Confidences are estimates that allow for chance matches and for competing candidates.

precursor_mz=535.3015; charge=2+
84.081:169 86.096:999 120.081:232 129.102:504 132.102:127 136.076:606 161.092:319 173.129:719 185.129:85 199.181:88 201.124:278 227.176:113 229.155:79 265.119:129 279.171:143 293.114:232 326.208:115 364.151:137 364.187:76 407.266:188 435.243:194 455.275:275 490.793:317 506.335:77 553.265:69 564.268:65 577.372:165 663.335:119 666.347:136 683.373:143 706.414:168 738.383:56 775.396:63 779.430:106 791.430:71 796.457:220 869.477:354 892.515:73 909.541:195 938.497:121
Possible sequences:
1. SLYEAVKFL (prob. 99%)
Calculated mass: 1068.5855 Da
Intensity explained: 64%
Bonds covered: 7 of 8
Protein's organism: Homo sapiens
Peak identities:
84.081 immonium K-NH3
86.096 immonium L/I
120.081 immonium F
132.102 y(1)
136.076 immonium Y
173.129 a(2)
201.124 b(2)
265.119 internal-YE-CO
279.171 y(2)
293.114 internal-YE
364.151 internal-YEA
364.187 b(3)
407.266 y(3)
435.243 y(7)^2
506.335 y(4)
564.268 b(5)
577.372 y(5)
663.335 b(6)
706.414 y(6)
791.430 b(7)
869.477 y(7)
938.497 b(8)

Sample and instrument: The sample analysed here came from Homo sapiens. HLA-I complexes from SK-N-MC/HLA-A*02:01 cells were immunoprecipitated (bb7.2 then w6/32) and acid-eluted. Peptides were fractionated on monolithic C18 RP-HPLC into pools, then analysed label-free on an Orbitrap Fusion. Conditions of this sample: run type: fraction series; strain: SK-N-MC expressing HLA-A*02:01; material: cells; health: Ewing sarcoma; treatment: interferon gamma; dose: 100 IU/mL; time: 24 h; extract: HLA class I peptides (bb7.2 immunoprecipitation); fraction: 3. Which protease was used? None; the peptides were measured undigested. Spectra were acquired by HCD fragmentation; the instrument was Orbitrap Fusion.